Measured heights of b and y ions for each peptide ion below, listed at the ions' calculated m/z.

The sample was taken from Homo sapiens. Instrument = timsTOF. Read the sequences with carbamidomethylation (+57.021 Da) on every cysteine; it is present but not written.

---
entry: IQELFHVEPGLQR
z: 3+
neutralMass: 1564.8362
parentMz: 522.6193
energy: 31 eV
peak_list:
  303.178: 31  # y(2)
  371.193: 42  # b(3)
  416.262: 4  # y(3)
  468.257: 31  # y(8)++
  473.283: 49  # y(4)
  484.277: 31  # b(4)
  541.791: 26  # y(9)++
  570.336: 100  # y(5)
  598.333: 46  # y(10)++
  632.340: 26  # b(11)++
  662.854: 32  # y(11)++
  699.378: 57  # y(6)
  726.883: 20  # y(12)++
  768.404: 20  # b(6)
  798.447: 87  # y(7)
  867.472: 4  # b(7)
  935.506: 29  # y(8)
  1082.574: 20  # y(9)
  1150.589: 13  # b(10)
  1195.658: 34  # y(10)

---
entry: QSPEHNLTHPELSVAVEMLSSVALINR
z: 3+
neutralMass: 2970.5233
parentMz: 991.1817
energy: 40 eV
peak_list:
  289.162: 52  # y(2)
  402.246: 53  # y(3)
  515.330: 42  # y(4)
  586.367: 18  # y(5)
  685.436: 19  # y(6)
  772.468: 24  # y(7)
  785.386: 38  # b(14)++
  806.379: 62  # b(7)
  820.905: 55  # b(15)++
  859.500: 58  # y(8)
  870.439: 62  # b(16)++
  972.584: 48  # y(9)
  1000.481: 100  # b(18)++
  1033.059: 32  # y(19)++
  1044.486: 41  # b(9)
  1057.023: 65  # b(19)++
  1100.539: 39  # b(20)++
  1103.624: 41  # y(10)
  1144.055: 54  # b(21)++
  1232.667: 15  # y(11)
  1285.650: 26  # b(24)++
  1402.772: 36  # y(13)

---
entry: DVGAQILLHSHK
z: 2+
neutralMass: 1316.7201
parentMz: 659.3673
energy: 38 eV
peak_list:
  272.124: 58  # b(3)
  284.172: 63  # y(2)
  343.161: 71  # b(4)
  371.204: 49  # y(3)
  471.220: 43  # b(5)
  508.263: 57  # y(4)
  584.304: 55  # b(6)
  621.347: 52  # y(5)
  697.388: 27  # b(7)
  734.431: 100  # y(6)
  847.515: 72  # y(7)
  975.573: 28  # y(8)
  1034.563: 47  # b(10)
  1046.611: 14  # y(9)
  1103.632: 20  # y(10)

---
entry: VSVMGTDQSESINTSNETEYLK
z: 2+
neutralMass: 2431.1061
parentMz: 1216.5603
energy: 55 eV
peak_list:
  417.217: 100  # b(4)
  423.260: 79  # y(3)
  552.303: 77  # y(4)
  653.350: 51  # y(5)
  690.313: 41  # b(7)
  818.371: 11  # b(8)
  905.403: 71  # b(9)
  983.468: 51  # y(8)
  1034.446: 67  # b(10)
  1084.516: 45  # y(9)
  1121.478: 96  # b(11)

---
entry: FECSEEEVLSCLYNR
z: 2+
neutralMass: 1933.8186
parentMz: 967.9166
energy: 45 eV
peak_list:
  289.162: 79  # y(2)
  437.149: 38  # b(3)
  452.225: 64  # y(3)
  524.181: 60  # b(4)
  565.309: 100  # y(4)
  653.224: 57  # b(5)
  725.340: 68  # y(5)
  782.266: 9  # b(6)
  812.372: 81  # y(6)
  911.309: 43  # b(7)
  925.456: 52  # y(7)
  1010.377: 40  # b(8)
  1024.524: 71  # y(8)
  1123.461: 33  # b(9)
  1153.567: 59  # y(9)
  1210.493: 48  # b(10)
  1282.610: 73  # y(10)
  1411.652: 20  # y(11)
  1498.684: 28  # y(12)

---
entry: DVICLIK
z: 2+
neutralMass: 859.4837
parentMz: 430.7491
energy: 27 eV
peak_list:
  260.197: 23  # y(2)
  373.281: 31  # y(3)
  488.217: 9  # b(4)
  533.312: 39  # y(4)
  646.396: 100  # y(5)

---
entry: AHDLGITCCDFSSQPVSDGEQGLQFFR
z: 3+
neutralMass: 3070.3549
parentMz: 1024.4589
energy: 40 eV
peak_list:
  469.256: 94  # y(3)
  597.314: 40  # y(4)
  607.320: 60  # b(6)
  642.304: 91  # y(11)++
  740.365: 34  # y(13)++
  767.420: 30  # y(6)
  796.827: 66  # b(14)++
  804.394: 30  # y(14)++
  868.398: 87  # b(8)
  895.478: 68  # y(7)
  995.917: 69  # b(18)++
  1024.428: 86  # b(19)++
  1024.521: 100  # y(8)
  1028.429: 19  # b(9)
  1081.542: 28  # y(9)
  1283.601: 35  # y(11)
  1302.061: 35  # b(24)++
  1377.556: 66  # b(12)
  1382.670: 43  # y(12)
  1449.129: 67  # b(26)++

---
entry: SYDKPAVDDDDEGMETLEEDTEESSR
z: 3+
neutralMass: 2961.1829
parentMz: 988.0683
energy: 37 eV
peak_list:
  478.226: 32  # y(4)
  541.218: 95  # y(9)++
  597.760: 100  # y(10)++
  648.284: 60  # y(11)++
  769.801: 69  # b(14)++
  823.343: 13  # y(7)
  884.846: 45  # b(16)++
  941.388: 40  # b(17)++
  952.385: 52  # y(8)
  1070.431: 42  # b(19)++
  1081.428: 14  # y(9)
  1194.512: 27  # y(10)
  1234.990: 40  # y(22)++
  1538.595: 53  # b(14)

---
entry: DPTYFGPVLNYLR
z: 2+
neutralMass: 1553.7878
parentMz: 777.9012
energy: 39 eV
peak_list:
  314.135: 100  # b(3)
  477.198: 55  # b(4)
  624.266: 63  # b(5)
  678.393: 32  # y(5)
  681.288: 39  # b(6)
  874.515: 9  # y(7)
  931.536: 48  # y(8)
  1078.604: 39  # y(9)
  1241.668: 39  # y(10)

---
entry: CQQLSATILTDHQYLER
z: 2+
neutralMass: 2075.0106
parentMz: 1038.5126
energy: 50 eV
peak_list:
  417.155: 100  # b(3)
  688.308: 63  # b(6)
  789.356: 47  # b(7)
  845.426: 81  # y(6)
  1061.501: 69  # y(8)
  1174.585: 29  # y(9)

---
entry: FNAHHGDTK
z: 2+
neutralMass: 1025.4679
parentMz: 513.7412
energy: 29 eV
peak_list:
  248.160: 42  # y(2)
  420.209: 41  # y(4)
  470.215: 100  # b(4)
  557.268: 42  # y(5)
  607.274: 26  # b(5)
  694.327: 34  # y(6)
  765.364: 55  # y(7)
  779.322: 41  # b(7)
  879.407: 12  # y(8)

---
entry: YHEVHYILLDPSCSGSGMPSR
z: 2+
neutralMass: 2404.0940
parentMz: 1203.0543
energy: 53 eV
peak_list:
  529.241: 100  # b(4)
  666.299: 11  # b(5)
  942.447: 51  # b(7)
  1055.531: 26  # b(8)
  1122.467: 25  # y(11)
  1237.494: 58  # y(12)

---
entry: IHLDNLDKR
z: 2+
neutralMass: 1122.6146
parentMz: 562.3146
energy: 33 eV
peak_list:
  251.150: 49  # b(2)
  303.214: 30  # y(2)
  364.234: 30  # b(3)
  418.241: 57  # y(3)
  479.261: 11  # b(4)
  645.368: 47  # y(5)
  706.388: 43  # b(6)
  760.395: 55  # y(6)
  873.479: 100  # y(7)

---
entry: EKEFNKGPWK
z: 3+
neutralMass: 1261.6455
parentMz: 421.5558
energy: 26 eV
peak_list:
  333.192: 100  # y(2)
  365.206: 40  # y(6)++
  387.187: 41  # b(3)
  430.245: 24  # y(3)
  487.266: 40  # y(4)
  534.256: 41  # b(4)
  567.309: 29  # y(9)++
  615.361: 33  # y(5)
  729.404: 42  # y(6)
  876.473: 28  # y(7)